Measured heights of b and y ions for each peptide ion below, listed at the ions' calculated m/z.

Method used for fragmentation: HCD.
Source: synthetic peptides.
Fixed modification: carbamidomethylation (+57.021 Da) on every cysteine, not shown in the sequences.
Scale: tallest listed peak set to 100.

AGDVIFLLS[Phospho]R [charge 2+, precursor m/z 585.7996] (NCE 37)
129.07 12 b2
175.12 13 y1
244.09 100 b3
342.12 2 y2
343.16 23 b4
456.25 4 b5
568.29 4 y4
715.35 9 y5
828.44 5 y6

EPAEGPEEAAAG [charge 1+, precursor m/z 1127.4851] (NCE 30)
147.08 5 y2
227.10 86 b2
298.14 21 b3
418.19 8 y5
427.18 100 b4
484.20 82 b5
581.26 23 b6
644.29 42 y7
701.31 18 y8
710.30 37 b7
839.34 30 b8
910.38 47 b9
981.42 41 b10
1052.45 17 b11

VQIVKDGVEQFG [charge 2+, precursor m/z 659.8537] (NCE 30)
223.11 43 y2
228.13 100 b2
341.22 30 b3
351.17 5 y3
440.29 8 b4
480.21 1 y4
484.77 4 b9^2+
548.80 5 b10^2+
610.32 1 y11^2+
622.34 1 b11^2+
683.41 3 b6
740.43 2 b7
839.50 7 b8
879.42 12 y8
968.54 12 b9
978.49 18 y9
1091.57 29 y10
1096.60 15 b10

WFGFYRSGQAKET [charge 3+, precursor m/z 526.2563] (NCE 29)
120.07 8 y1
249.11 4 y2
334.15 9 b2
377.20 7 y3
391.18 2 b3
438.73 2 y8^2+
448.24 4 y4
520.26 9 y9^2+
593.80 18 y10^2+
622.31 100 y11^2+
633.32 1 y6
664.83 2 b11^2+
695.84 66 y12^2+
720.35 2 y7
944.44 3 b7
1039.52 2 y9

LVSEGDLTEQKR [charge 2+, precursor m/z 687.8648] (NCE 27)
175.12 14 y1
213.16 31 b2
300.19 8 b3
429.23 3 b4
431.27 6 y3
473.75 6 y8^2+
538.27 6 y9^2+
560.32 11 y4
581.79 94 y10^2+
631.32 25 y11^2+
661.36 14 y5
774.45 17 y6
889.47 11 y7
946.50 39 y8
1075.54 17 y9
1162.57 100 y10

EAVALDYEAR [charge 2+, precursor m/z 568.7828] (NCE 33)
175.12 13 y1
201.09 37 b2
246.16 18 y2
300.16 15 b3
371.19 4 b4
375.20 6 y3
538.26 41 y4
653.29 72 y5
766.37 61 y6
837.41 100 y7
936.48 23 y8
1007.52 3 y9

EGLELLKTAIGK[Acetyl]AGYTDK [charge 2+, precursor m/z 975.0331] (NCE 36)
147.11 45 y1
187.07 54 b2
262.14 61 y2
300.16 99 b3
363.19 69 y3
429.20 70 b4
478.28 4 b9^2+
526.25 26 y4
542.28 43 b5
583.27 64 y5
647.85 5 y12^2+
654.31 74 y6
655.37 6 b6
824.41 24 y7
881.44 100 y8
884.51 19 b8
955.55 14 b9
994.52 36 y9
1065.56 39 y10
1068.63 5 b10
1166.61 71 y11
1294.70 60 y12
1407.78 20 y13
1520.87 4 y14

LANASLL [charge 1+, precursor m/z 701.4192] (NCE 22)
299.17 12 b3
332.22 3 y3
370.21 36 b4
457.24 48 b5
517.30 12 y5
570.32 100 b6

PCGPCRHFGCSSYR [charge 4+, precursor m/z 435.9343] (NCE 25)
175.12 9 y1
213.11 2 y3^2+
256.63 5 y4^2+
258.09 6 b2
289.12 6 b7^3+
315.11 2 b3
336.64 6 y5^2+
338.15 6 b8^3+
338.18 20 y2
338.48 3 y8^3+
357.15 34 b9^3+
364.65 4 b6^2+
410.50 17 b10^3+
425.21 45 y3
433.18 65 b7^2+
438.69 11 y7^2+
439.51 6 b11^3+
476.21 4 y11^3+
495.22 41 y12^3+
506.72 7 b8^2+
507.22 6 y8^2+
512.25 65 y4
535.23 21 b9^2+
548.56 100 y13^3+
585.27 4 y9^2+
615.24 16 b10^2+
658.76 2 b11^2+
665.28 3 y10^2+
672.28 20 y5
702.27 1 b12^2+
713.81 6 y11^2+
728.30 2 b6
729.30 22 y6
742.32 4 y12^2+
865.36 1 b7
876.37 3 y7

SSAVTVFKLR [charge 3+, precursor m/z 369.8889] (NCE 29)
175.07 19 b2
175.12 14 y1
282.19 10 y4^2+
288.20 12 y2
331.72 14 y5^2+
382.24 37 y6^2+
416.30 21 y3
431.78 22 y7^2+
467.30 10 y8^2+
510.81 8 y9^2+
563.37 86 y4
662.43 43 y5
763.48 100 y6
862.55 13 y7

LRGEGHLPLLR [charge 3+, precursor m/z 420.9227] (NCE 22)
175.12 2 y1
249.67 20 y4^2+
306.22 6 y5^2+
325.67 68 b6^2+
382.21 47 b7^2+
401.29 2 y3
403.26 3 y7^2+
456.26 2 b4
487.28 1 b9^2+
498.34 100 y4
513.28 2 b5
611.42 9 y5
650.34 33 b6
763.42 7 b7